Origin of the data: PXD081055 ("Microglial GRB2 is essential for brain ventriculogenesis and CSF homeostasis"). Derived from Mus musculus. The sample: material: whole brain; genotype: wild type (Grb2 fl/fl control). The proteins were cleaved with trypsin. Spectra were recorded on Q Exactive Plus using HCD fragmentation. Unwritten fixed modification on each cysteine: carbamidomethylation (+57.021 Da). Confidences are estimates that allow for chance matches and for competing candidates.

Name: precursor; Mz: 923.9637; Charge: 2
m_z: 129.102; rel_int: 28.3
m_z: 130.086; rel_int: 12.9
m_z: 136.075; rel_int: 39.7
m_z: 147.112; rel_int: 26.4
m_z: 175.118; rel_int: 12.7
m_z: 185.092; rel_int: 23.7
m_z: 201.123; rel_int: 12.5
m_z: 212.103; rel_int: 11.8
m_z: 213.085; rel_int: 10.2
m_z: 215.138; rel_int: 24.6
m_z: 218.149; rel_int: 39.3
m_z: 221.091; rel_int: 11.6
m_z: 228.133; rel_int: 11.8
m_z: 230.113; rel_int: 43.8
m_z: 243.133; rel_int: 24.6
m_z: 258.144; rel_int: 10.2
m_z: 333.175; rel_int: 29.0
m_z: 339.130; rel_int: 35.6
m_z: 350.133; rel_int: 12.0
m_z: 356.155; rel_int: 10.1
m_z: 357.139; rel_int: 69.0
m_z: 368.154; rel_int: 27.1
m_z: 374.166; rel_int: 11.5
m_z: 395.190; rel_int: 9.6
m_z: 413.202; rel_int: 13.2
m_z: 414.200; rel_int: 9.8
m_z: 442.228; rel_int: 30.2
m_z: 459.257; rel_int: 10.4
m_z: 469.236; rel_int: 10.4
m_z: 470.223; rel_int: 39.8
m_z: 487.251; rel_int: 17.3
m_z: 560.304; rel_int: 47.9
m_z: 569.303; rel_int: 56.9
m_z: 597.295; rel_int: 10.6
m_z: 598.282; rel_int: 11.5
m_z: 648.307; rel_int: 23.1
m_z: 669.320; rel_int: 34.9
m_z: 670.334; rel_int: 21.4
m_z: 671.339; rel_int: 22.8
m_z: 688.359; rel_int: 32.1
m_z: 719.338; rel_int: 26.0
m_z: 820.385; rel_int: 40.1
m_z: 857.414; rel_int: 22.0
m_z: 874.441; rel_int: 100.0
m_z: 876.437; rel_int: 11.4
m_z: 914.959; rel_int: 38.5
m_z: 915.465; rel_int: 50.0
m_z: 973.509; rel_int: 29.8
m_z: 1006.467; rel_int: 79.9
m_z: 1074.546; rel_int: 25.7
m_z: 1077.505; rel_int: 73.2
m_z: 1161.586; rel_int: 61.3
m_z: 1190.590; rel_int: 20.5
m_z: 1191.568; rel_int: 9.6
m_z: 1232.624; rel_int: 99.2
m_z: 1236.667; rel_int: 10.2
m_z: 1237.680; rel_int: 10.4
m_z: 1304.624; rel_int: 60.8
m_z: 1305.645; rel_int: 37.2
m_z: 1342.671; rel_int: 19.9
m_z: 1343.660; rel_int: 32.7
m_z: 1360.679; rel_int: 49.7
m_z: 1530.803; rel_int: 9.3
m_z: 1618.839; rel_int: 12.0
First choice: QTSGLQASTVWQNLDAK
Confidence in the match: 90%
Runners-up: none
Modified residues: none
Elemental formula: C79H127N23O28
Explained intensity: 53%
Bond coverage: 13 of 16
Organism: Mus musculus
Precursor neutral mass: 1845.913 Da
Residues whose order the peaks leave open: Q1-T2, T9-V10, N13-L14
Peak assignments:
129.102	y1-H2O
130.086	y1-NH3
147.112	y1
201.123	y2-NH3
212.103	b2-H2O
213.085	b2-NH3
218.149	y2
228.133	internal NL
230.113	b2
258.144	internal SGL
333.175	y3
356.155	b4-H2O
357.139	b4-NH3
374.166	b4
414.200	internal NLDA
459.257	a5
469.236	b5-H2O
470.223	b5-NH3
487.251	b5
560.304	y5
597.295	b6-H2O
598.282	b6-NH3
669.320	b7-NH3
671.339	y6-NH3
688.359	y6
914.959	p-H2O²⁺
915.465	p-NH3²⁺
973.509	b10
1074.546	y9
1161.586	y10
1232.624	y11
1342.671	y12-H2O
1343.660	y12-NH3
1360.679	y12
1530.803	y14